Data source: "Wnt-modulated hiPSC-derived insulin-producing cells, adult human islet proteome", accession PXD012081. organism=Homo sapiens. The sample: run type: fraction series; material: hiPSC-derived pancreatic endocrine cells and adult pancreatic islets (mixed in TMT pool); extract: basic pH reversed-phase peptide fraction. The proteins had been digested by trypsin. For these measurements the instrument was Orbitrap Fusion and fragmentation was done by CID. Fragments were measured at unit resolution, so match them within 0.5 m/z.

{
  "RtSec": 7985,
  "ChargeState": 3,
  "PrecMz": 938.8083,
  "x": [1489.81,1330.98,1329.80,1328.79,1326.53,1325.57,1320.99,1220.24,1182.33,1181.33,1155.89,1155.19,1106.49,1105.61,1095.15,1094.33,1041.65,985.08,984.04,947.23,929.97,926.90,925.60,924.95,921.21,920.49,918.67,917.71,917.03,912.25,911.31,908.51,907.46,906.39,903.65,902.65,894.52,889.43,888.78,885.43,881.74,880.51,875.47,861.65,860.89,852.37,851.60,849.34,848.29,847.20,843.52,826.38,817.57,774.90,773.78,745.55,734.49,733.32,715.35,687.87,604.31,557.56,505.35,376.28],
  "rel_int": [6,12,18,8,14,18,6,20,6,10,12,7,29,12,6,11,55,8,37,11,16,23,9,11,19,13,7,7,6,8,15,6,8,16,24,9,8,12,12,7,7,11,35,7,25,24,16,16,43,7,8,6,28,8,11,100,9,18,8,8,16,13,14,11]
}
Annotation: y1 (376.28) | y2 (505.35) | y3 (604.31) | b7 2+ (687.87) | y4-H2O (715.35) | y4 (733.32) | y4 13C (734.49) | b8 2+ (745.55) | b9 2+ (773.78) | b10 2+ (817.57) | y5 (848.29) | y5 13C (849.34) | y13 2+ (851.60) | b11-NH3 2+ or b11-H2O 2+ (852.37) | b11 2+ (860.89) | b12-H2O 2+ (925.60) | b13 2+ (984.04) | b14 2+ (1041.65) | b16 2+ (1155.89) | b17 2+ (1220.24) | y10 (1325.57) | y10 13C (1326.53) | b8 (1489.81)
Candidate: [TMT6plex]-K[TMT6plex]YSFEC[Carbamidomethyl]TDGSSFVDEVEK[TMT6plex]
Confidence in the match: very high, 99%
Theoretical neutral mass: 2813.4038 Da
Intensity explained: 52%
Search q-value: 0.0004
Protein match: Slit homolog 2 protein (SLIT2, O94813)
Position in protein: 1501-1518
Taxon: Homo sapiens
Observed mass: 2813.403 Da
Stretches of unproven order: K1-E5, C6-T7, F12-V13